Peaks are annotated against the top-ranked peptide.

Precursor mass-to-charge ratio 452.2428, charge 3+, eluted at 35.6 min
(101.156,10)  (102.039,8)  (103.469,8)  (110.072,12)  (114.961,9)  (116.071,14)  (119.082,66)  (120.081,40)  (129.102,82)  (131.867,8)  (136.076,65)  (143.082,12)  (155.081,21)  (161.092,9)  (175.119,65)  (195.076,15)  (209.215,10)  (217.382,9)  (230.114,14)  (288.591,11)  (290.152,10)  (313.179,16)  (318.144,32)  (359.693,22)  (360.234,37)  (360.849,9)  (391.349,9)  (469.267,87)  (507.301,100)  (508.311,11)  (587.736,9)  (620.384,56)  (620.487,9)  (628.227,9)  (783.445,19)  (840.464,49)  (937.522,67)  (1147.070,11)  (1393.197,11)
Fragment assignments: 175.119 y1 +R, 360.234 y3 +GK, 507.301 y4 +F, 620.384 y5 +I, 783.445 y6 +Y, 840.464 y7 +G, 937.522 y8 +P, 469.267 y8 2+, 230.114 b2 +TQ, 155.081 int. PG, 318.144 int. PGY, 120.081 Imm-F, 136.076 Imm-Y
Interpretation: TQSTPGYIFGKR
Probability: 99%
Modified residues: none
Formula: C61H95N17O18
Theoretical neutral mass: 1353.7041 Da
Error: +1.8 ppm
Intensity explained: 62%
Backbone bonds with an ion: 8 of 11
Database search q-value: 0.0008
Residues the ladder does not order: T1-Q2, S3-T4, G10-K11

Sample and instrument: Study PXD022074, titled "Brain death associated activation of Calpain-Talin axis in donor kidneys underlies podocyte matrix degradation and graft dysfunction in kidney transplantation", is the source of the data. The specimen is from Homo sapiens. Sample conditions: run type: fraction series; material: kidney cortex biopsy, pooled; fraction: gel slice 22. Peptides were produced with trypsin as the protease. Instrument for these spectra: Q Exactive HF.